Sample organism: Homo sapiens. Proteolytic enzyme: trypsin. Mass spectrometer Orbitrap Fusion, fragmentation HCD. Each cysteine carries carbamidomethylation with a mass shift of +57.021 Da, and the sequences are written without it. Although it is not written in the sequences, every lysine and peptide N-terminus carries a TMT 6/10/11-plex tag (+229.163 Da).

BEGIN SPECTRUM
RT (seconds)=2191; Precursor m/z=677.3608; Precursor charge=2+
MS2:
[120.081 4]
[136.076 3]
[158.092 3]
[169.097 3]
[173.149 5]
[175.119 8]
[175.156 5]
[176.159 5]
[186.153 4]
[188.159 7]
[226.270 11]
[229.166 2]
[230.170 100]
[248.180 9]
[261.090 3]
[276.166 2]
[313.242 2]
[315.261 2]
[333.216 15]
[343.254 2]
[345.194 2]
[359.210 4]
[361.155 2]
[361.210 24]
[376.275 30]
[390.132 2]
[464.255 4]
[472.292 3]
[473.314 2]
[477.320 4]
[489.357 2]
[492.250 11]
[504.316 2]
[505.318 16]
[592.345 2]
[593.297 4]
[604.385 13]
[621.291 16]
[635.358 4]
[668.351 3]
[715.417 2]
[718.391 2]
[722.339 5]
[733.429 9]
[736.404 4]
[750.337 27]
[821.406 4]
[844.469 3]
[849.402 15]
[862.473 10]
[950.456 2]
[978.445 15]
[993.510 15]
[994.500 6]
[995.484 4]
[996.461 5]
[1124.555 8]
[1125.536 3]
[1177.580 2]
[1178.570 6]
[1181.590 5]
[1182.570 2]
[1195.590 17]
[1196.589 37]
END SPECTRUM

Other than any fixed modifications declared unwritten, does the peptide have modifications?
No, none.

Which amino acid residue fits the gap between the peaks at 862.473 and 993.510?
The distance between the peaks is 131.037, which fits the residue mass of methionine (M), 131.040.

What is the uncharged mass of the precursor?
First m/z − 1.00728, then × 2: 1352.707 Da.

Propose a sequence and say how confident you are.
MMEEVEK
Match probability: 0.99
Competing matches: none

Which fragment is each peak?
230.170,tag ion
261.090,int(ME)
333.216,a1
361.210,b1
376.275,y1
390.132,int(MEE)
464.255,a2
492.250,b2
505.318,y2
593.297,a3
604.385,y3
621.291,b3
668.351,precursor-H2O^2
715.417,y4-H2O
722.339,a4
733.429,y4
750.337,b4
821.406,a5
849.402,b5
862.473,y5
950.456,a6
978.445,b6
993.510,y6

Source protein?
DnaJ homolog subfamily C member 2 (DNAJC2, Q99543), residues 376 to 382.

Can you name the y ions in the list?
y1, y2, y3, y4, y5 and y6.